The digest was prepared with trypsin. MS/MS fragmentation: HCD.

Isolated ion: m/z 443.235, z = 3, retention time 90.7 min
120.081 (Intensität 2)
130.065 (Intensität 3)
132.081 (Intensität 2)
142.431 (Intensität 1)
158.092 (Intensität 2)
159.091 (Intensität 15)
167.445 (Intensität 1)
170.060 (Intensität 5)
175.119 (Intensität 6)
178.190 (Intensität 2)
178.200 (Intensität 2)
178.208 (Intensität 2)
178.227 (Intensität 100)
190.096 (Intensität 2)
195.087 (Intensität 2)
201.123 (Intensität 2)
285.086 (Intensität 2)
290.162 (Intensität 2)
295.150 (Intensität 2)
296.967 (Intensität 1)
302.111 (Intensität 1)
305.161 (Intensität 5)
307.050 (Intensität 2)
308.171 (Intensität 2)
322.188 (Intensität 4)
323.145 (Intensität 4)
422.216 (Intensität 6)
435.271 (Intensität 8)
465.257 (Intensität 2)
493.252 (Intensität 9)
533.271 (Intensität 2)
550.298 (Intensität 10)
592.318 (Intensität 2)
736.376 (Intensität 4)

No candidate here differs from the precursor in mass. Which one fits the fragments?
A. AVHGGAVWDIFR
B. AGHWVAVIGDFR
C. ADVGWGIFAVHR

It is A, AVHGGAVWDIFR. b and y ions matched in the spectrum: 9 for A, 2 for B and 1 for C.

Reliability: 99%
Fragment assignments: Imm-W = 159.09, y4 = 550.30, b6 = 493.25, y3 = 435.27, y1 = 175.12, b5 = 422.22, y2-NH3 = 305.16, int. HGGA = 323.15, y2 = 322.19, y5 = 736.38, b3-H2O = 290.16, Imm-F = 120.08, a6 = 465.26, b7 = 592.32, y4-NH3 = 533.27, y1-NH3 = 158.09, b3 = 308.17